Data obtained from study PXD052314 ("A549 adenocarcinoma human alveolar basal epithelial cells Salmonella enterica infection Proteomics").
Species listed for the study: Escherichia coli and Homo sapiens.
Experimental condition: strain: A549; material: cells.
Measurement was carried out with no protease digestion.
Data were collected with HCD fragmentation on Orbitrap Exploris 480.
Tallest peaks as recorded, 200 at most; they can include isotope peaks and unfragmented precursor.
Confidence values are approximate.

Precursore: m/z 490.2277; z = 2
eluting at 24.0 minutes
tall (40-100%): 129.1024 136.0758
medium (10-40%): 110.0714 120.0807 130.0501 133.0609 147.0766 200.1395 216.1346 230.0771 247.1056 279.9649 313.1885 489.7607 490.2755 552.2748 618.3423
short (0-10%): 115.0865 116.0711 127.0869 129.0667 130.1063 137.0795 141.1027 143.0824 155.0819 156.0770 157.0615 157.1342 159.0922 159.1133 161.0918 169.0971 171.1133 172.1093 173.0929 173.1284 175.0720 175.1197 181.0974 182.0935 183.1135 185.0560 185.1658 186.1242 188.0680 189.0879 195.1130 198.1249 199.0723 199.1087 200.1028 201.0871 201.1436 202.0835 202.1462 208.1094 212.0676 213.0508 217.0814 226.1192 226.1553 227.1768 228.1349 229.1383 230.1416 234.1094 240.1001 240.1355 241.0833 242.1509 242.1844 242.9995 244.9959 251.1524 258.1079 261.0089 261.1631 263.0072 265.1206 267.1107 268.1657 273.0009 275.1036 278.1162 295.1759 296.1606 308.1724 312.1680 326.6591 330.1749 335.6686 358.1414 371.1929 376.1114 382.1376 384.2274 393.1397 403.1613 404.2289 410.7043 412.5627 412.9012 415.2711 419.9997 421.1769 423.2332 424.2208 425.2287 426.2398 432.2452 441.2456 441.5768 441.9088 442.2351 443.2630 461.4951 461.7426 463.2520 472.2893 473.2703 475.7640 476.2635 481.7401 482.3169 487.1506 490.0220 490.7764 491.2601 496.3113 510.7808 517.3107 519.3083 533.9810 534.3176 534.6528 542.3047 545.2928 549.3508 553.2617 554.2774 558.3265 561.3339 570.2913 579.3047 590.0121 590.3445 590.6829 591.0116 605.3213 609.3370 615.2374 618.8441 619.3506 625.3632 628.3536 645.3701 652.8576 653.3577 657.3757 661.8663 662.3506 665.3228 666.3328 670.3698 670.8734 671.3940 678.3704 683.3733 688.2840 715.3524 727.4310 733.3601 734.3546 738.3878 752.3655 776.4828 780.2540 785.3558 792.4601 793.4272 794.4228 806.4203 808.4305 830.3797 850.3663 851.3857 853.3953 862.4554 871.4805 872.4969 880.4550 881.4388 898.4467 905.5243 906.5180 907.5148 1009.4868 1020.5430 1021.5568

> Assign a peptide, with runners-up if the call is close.
QALQEYNN (prob. 99%)

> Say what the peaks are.
y1 133.0609
y2 247.1056
y7 851.3857
b2 200.1028
b3 313.1885
b4 441.2456
b5 570.2913
b6 733.3601
y2-NH3 230.0771
y3-NH3 393.1397
b2-H2O 182.0935
b3-H2O 295.1759
b3-NH3 296.1606
b4-H2O 423.2332
b4-NH3 424.2208
b5-H2O 552.2748
b5-NH3 553.2617
b6-H2O 715.3524
b7-NH3 830.3797
a2 172.1093
int(LQE) 371.1929
imm Y 136.0758
imm Y M+1 137.0795

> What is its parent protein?
Eukaryotic translation initiation factor 3 subunit H (EIF3H, O15372, Homo sapiens), residues 345 to 352.

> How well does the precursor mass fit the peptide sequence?
The theoretical m/z is 490.2276, which gives an error of +0.2 ppm.

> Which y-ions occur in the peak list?
y1, y2 and y7.

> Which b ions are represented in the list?
b2, b3, b4, b5 and b6.